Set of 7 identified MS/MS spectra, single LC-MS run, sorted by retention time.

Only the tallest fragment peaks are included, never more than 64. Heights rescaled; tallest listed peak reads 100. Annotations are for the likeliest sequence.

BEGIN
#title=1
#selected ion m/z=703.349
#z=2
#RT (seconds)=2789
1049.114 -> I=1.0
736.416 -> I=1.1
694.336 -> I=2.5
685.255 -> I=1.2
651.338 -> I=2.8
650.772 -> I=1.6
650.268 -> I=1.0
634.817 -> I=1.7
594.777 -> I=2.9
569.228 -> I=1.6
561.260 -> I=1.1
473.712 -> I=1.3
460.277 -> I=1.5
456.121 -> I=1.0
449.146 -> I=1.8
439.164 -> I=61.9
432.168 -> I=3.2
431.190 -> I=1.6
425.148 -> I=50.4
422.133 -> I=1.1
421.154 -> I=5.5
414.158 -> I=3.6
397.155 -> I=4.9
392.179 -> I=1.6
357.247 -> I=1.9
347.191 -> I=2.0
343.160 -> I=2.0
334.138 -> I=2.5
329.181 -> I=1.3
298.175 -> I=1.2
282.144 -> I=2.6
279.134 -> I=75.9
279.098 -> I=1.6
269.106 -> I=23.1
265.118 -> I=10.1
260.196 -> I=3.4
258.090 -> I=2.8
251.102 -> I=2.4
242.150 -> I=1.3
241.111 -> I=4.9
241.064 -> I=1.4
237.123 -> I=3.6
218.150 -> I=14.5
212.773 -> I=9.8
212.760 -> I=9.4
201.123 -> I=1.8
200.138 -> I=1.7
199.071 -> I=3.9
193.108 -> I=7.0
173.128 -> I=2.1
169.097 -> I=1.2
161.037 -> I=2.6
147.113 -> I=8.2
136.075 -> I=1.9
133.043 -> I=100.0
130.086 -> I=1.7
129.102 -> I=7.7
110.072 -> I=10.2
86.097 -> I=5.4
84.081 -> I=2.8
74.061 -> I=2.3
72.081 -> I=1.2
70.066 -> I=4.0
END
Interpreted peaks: 147.113 y1; 218.150 y2; 347.191 y3; 460.277 y4; 736.416 y6; 634.817 y10++; 269.106 b2; 432.168 b3; 569.228 b4; 392.179 b6++; 473.712 b7++; 594.777 b9++; 129.102 y1-H2O; 130.086 y1-NH3; 200.138 y2-H2O; 201.123 y2-NH3; 329.181 y3-H2O; 414.158 b3-H2O; 241.111 a2; 694.336 precursor-H2O++; 74.061 imm. T; 84.081 imm. K-NH3; 86.097 imm. L/I; 110.072 imm. H; 136.075 imm. Y
What it could be:
- HMYHTLYLEAK	99%
Matched intensity: 22%; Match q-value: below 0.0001; Taxon: Cryptococcus neoformans; Measured neutral mass: 1404.683 Da

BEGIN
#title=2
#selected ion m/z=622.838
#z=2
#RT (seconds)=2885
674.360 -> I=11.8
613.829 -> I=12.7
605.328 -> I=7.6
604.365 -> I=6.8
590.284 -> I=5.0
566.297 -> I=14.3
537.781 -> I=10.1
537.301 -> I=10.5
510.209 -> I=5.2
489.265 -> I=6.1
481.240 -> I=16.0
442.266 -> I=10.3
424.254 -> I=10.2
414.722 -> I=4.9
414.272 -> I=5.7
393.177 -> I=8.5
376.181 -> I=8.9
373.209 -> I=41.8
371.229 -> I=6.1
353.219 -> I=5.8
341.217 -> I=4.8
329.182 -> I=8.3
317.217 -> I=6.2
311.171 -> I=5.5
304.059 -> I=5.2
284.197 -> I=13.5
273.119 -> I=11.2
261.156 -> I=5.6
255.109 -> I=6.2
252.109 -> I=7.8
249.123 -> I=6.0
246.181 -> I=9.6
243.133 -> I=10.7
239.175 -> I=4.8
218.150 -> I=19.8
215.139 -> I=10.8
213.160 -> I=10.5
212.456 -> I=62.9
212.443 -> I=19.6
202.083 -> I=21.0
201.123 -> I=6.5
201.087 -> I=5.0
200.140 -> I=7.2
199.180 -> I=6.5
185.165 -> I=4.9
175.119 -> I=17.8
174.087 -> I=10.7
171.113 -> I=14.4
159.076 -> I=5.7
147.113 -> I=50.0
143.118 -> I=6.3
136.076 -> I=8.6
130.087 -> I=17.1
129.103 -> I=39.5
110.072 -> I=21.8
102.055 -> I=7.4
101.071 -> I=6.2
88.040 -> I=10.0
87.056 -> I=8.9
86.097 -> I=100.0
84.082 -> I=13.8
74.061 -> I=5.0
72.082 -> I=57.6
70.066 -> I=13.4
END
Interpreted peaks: 147.113 y1; 246.181 y2; 537.301 y5; 674.360 y6; 481.240 y9++; 537.781 y10++; 566.297 y11++; 171.113 b2; 284.197 b3; 371.229 b4; 442.266 b5; 129.103 y1-H2O; 130.087 y1-NH3; 353.219 b4-H2O; 424.254 b5-H2O; 143.118 a2; 414.272 a5; 613.829 precursor-H2O++; 159.076 int(SA); 201.087 int(AE); 201.123 int(LS); 329.182 int(GLSA); 72.082 imm. V; 84.082 imm. K-NH3; 86.097 imm. L/I; 102.055 imm. E; 110.072 imm. H
What it could be:
- LGLSAEHGSFVK	99%
Matched intensity: 54%; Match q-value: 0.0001; Taxon: Cryptococcus neoformans; Measured neutral mass: 1243.661 Da

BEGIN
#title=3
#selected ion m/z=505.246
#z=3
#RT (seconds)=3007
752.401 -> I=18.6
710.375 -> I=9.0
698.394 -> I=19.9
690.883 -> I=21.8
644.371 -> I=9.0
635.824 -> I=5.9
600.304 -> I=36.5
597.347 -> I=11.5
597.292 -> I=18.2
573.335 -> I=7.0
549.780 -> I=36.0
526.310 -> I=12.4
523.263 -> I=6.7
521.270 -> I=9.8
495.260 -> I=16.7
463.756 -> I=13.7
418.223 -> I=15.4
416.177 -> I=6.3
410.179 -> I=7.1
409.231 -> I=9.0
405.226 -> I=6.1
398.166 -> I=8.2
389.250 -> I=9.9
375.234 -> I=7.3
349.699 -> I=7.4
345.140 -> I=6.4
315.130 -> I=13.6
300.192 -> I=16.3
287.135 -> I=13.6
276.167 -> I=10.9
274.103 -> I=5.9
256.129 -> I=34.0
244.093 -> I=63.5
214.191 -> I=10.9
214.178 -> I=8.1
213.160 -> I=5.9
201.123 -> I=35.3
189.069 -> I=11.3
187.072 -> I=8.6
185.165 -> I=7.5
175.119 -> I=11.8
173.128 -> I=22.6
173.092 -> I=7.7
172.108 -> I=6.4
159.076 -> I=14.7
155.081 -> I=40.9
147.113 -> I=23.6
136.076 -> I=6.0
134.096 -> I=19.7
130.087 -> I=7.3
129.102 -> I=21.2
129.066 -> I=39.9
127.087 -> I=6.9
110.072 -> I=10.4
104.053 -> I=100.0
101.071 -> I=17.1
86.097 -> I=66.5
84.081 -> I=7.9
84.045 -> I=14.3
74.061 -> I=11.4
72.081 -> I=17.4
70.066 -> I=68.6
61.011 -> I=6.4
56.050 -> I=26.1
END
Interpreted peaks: 175.119 y1; 276.167 y2; 389.250 y3; 526.310 y4; 597.347 y5; 698.394 y6; 349.699 y6++; 463.756 y8++; 521.270 y9++; 549.780 y10++; 600.304 y11++; 635.824 y12++; 129.066 b2; 244.093 b3; 315.130 b4; 416.177 b5; 398.166 b5-H2O; 101.071 a2; 287.135 a4; 274.103 int(TGD); 345.140 int(GDAT); 74.061 imm. T; 86.097 imm. L/I; 110.072 imm. H
What it could be:
- AGDATGDDLTAHITR	99%
Matched intensity: 39%; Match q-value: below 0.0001; Taxon: Cryptococcus neoformans; Measured neutral mass: 1512.716 Da

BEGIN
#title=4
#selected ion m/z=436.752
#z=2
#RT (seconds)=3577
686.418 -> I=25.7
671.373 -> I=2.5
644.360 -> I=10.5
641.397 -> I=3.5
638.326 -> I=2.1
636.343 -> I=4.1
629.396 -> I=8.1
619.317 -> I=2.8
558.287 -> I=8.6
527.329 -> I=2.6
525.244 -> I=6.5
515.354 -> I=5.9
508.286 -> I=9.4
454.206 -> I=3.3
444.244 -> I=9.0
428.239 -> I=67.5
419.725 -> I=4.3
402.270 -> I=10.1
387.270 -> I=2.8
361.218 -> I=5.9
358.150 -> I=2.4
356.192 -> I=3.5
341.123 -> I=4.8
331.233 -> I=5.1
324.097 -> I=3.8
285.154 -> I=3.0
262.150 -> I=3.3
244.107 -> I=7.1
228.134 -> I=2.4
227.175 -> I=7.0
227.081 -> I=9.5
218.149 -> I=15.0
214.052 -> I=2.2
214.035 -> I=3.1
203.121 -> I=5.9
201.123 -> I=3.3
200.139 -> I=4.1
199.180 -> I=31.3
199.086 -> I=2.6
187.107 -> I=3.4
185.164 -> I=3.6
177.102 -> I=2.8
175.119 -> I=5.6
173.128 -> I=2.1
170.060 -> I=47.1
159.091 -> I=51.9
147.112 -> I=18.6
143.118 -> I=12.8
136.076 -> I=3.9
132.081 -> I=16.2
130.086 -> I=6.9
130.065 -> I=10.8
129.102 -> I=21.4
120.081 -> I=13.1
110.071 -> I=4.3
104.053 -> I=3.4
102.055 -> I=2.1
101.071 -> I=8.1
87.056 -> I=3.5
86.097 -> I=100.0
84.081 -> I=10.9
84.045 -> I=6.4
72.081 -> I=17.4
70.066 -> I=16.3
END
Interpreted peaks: 147.112 y1; 218.149 y2; 331.233 y3; 402.270 y4; 515.354 y5; 629.396 y6; 686.418 y7; 244.107 b2; 358.150 b3; 129.102 y1-H2O; 130.086 y1-NH3; 200.139 y2-H2O; 201.123 y2-NH3; 341.123 b3-NH3; 454.206 b4-NH3; 525.244 b5-NH3; 638.326 b6-NH3; 428.239 precursor-NH3++; 228.134 int(NI); 285.154 int(GNI); 356.192 int(GNIA); 84.081 imm. K-NH3; 86.097 imm. L/I; 87.056 imm. N; 159.091 imm. W
What it could be:
- WGNIALAK	99%
Matched intensity: 56%; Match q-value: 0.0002; Taxon: Cryptococcus neoformans; Measured neutral mass: 871.489 Da
Another precursor seems to contribute: KQSDVLQFVSR [z=3] - 175.119 y1; 262.150 y2; 361.218 y3; 508.286 y4; 558.287 b5; 636.343 y5; 671.373 b6

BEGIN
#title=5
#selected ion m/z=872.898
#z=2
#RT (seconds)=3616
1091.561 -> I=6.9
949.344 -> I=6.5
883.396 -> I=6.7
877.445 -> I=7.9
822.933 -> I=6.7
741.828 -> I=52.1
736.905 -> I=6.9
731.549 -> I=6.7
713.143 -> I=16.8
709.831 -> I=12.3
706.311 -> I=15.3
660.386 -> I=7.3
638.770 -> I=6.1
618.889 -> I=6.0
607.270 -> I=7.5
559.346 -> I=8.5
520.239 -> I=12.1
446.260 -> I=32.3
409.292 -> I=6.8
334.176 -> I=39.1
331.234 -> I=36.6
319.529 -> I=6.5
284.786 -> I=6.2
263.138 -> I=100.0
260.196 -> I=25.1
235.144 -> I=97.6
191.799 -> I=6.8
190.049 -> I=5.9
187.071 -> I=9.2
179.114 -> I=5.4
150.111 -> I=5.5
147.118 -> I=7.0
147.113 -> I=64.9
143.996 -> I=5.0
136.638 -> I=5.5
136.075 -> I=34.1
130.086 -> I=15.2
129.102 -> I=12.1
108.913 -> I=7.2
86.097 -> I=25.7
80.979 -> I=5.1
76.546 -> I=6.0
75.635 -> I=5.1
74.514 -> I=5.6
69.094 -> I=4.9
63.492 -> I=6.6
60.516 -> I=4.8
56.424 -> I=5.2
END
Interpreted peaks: 147.113 y1; 260.196 y2; 331.234 y3; 446.260 y4; 559.346 y5; 660.386 y6; 877.445 y8; 706.311 y13++; 741.828 y14++; 263.138 b2; 334.176 b3; 520.239 b5; 607.270 b6; 129.102 y1-H2O; 130.086 y1-NH3; 709.831 y14-CH4SO++; 235.144 a2; 187.071 int(EG); 86.097 imm. L/I; 136.075 imm. Y
What it could be:
- YVAEGSNM(ox)GC(cam)TLDAIK	99%
Matched intensity: 77%; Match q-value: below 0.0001; Taxon: Cryptococcus neoformans; Measured neutral mass: 1743.781 Da

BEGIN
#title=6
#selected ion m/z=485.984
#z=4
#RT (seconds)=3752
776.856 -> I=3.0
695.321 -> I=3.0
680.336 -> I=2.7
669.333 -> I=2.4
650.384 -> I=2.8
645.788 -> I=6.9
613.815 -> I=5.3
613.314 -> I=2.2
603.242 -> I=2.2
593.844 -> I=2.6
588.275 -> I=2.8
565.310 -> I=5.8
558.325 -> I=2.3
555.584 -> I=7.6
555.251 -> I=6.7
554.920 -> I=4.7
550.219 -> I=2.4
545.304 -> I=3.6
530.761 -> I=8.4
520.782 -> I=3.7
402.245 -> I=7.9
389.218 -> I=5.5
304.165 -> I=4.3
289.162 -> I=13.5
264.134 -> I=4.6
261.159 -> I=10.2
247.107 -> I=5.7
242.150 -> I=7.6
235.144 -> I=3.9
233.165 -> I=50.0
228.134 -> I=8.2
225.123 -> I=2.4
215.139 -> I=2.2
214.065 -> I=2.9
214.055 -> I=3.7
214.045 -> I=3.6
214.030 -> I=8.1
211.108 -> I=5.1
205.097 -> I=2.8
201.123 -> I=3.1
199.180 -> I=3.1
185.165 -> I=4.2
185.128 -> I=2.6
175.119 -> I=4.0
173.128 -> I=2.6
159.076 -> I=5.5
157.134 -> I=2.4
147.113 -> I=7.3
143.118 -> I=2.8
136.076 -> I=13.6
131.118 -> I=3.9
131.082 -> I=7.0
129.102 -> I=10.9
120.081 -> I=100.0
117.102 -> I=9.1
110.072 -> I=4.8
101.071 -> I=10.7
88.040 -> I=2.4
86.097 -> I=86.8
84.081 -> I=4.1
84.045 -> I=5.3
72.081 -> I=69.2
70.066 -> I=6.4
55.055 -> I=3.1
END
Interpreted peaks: 175.119 y1; 289.162 y2; 402.245 y3; 565.310 y4; 680.336 y5; 530.761 y8++; 588.275 y9++; 645.788 y10++; 695.321 y11++; 776.856 y12++; 261.159 b2; 389.218 b3; 233.165 a2; 228.134 int(IN); 242.150 int(LQ); 72.081 imm. V; 84.045 imm. Q-NH3; 84.081 imm. K-NH3; 86.097 imm. L/I; 88.040 imm. D; 101.071 imm. Q; 110.072 imm. H; 120.081 imm. F; 136.076 imm. Y
What it could be:
- FLQYVDDHKDDYINR	99%
Matched intensity: 72%; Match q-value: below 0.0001; Taxon: Cryptococcus neoformans; Measured neutral mass: 1939.907 Da

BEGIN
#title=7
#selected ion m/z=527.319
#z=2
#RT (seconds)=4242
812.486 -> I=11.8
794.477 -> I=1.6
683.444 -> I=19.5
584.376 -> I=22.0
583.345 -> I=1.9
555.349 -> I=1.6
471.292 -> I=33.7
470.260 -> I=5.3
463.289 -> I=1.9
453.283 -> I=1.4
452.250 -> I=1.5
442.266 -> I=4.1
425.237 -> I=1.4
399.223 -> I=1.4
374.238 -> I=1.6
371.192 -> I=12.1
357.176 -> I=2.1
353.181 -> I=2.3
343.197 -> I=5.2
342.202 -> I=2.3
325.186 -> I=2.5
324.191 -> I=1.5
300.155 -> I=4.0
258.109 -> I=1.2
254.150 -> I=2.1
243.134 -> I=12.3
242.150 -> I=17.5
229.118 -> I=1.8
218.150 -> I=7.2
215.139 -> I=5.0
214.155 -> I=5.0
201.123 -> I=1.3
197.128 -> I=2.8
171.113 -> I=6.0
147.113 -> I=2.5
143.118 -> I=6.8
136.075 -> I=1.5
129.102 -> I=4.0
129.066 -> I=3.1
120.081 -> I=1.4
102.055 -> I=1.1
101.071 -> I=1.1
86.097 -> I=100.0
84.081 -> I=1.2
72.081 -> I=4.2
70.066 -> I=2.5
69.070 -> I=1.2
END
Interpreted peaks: 147.113 y1; 218.150 y2; 374.238 y4; 471.292 y5; 584.376 y6; 683.444 y7; 812.486 y8; 463.289 y9++; 129.066 b2; 242.150 b3; 371.192 b4; 470.260 b5; 583.345 b6; 129.102 y1-H2O; 201.123 y2-NH3; 794.477 y8-H2O; 353.181 b4-H2O; 452.250 b5-H2O; 101.071 a2; 214.155 a3; 343.197 a4; 442.266 a5; 555.349 a6; 143.118 int(GI-CO); 171.113 int(GI); 215.139 int(IE-CO); 229.118 int(EV); 243.134 int(IE); 254.150 int(PGV); 300.155 int(GIE); 324.191 int(IEV-H2O); 325.186 int(PGVA); 342.202 int(IEV); 399.223 int(GIEV); 70.066 imm. P; 72.081 imm. V; 84.081 imm. K-NH3; 86.097 imm. L/I; 102.055 imm. E
What it could be:
- AGIEVLPGVAK	99%
Matched intensity: 96%; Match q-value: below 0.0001; Taxon: Cryptococcus neoformans; Measured neutral mass: 1052.623 Da

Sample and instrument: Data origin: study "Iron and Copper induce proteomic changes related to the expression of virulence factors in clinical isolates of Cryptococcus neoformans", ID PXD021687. This sample is of Cryptococcus neoformans VNI origin. Sample conditions: strain: clinical isolate 2807 (VNI); material: cytoplasmic protein extract of yeast cells; medium: minimal medium. enzyme=trypsin. Note that the instrument was Q Exactive HF.